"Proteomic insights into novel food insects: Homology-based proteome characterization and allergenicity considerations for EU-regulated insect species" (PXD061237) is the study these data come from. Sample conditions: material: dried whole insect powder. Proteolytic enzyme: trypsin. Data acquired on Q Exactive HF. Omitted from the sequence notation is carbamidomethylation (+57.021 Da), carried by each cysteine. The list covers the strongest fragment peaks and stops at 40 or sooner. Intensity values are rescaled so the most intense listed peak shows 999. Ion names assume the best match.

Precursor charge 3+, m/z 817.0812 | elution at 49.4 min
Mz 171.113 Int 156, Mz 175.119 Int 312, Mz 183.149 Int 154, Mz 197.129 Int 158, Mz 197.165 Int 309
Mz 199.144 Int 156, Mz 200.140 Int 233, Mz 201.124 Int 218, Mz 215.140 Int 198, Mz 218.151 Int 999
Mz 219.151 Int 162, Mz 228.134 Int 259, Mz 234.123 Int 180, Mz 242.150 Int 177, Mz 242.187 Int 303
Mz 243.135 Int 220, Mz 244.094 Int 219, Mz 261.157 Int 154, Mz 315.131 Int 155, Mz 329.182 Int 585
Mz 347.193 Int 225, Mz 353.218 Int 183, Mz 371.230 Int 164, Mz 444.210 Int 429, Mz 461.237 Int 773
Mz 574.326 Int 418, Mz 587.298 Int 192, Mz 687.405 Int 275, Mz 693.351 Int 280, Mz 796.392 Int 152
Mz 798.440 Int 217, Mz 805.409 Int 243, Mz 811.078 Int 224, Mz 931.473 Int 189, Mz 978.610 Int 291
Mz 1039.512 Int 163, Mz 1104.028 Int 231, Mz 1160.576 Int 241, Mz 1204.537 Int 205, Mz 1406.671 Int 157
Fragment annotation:
y2 +AK 218.151
y3 +E 347.193
y4 +N 461.237
y5 +L 574.326
y6 +L 687.405
b2 +KL 242.187
b3 +E 371.230
b14^2 805.409
y2-18 200.140
y2-17 201.124
y3-18 329.182
y4-17 444.210
b3-18 353.218
parent-18^3 811.078
int. TL-18 197.129
int. TL 215.140
int. LN 228.134
int. LQ 242.150
int. LE 243.135
int. NE 244.094
int. NEA 315.131
Match: KLESELQTLHSDLDELLNEAK with an aluminium ion in place of three protons (+23.958 Da) (unlocalised)
Reliability: toss-up, 40%
Lower-ranked matches: something unlisted (toss-up, 60%)
Measured neutral mass: 2448.222 Da